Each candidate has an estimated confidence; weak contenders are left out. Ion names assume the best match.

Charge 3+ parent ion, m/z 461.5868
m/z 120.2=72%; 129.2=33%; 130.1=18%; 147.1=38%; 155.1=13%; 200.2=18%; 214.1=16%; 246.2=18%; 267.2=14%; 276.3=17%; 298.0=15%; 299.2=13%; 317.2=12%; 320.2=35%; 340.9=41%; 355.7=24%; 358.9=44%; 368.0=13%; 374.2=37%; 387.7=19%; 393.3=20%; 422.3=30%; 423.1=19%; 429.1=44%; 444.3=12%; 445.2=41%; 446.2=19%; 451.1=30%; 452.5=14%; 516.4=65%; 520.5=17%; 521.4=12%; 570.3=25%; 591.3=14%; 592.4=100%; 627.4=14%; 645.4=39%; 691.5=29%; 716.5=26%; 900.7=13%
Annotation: 147.1 is y_1, 317.2 is y_3, 374.2 is y_4, 445.2 is y_5, 516.4 is y_6, 645.4 is y_7, 716.5 is y_8, 358.9 is y_8²⁺, 276.3 is b_2, 570.3 is b_4, 129.2 is y_1-H2O, 627.4 is y_7-H2O, 120.2 is Imm-F
Interpretation: FKFFPAEAAGGLK
Estimated confidence: 99%
PTMs: none | Molecular formula: C68H99N15O16 | Error: -0.6 ppm | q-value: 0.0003 | Residues whose order the peaks leave open: F1-K2, G11-L12

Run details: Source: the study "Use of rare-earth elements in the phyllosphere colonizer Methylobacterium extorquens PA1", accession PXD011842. The sample is from Methylorubrum extorquens PA1. The protease used was trypsin. The mass spectrometer used was Orbitrap Fusion, with HCD as the fragmentation method. Expect fragment mass errors of up to 0.5 m/z.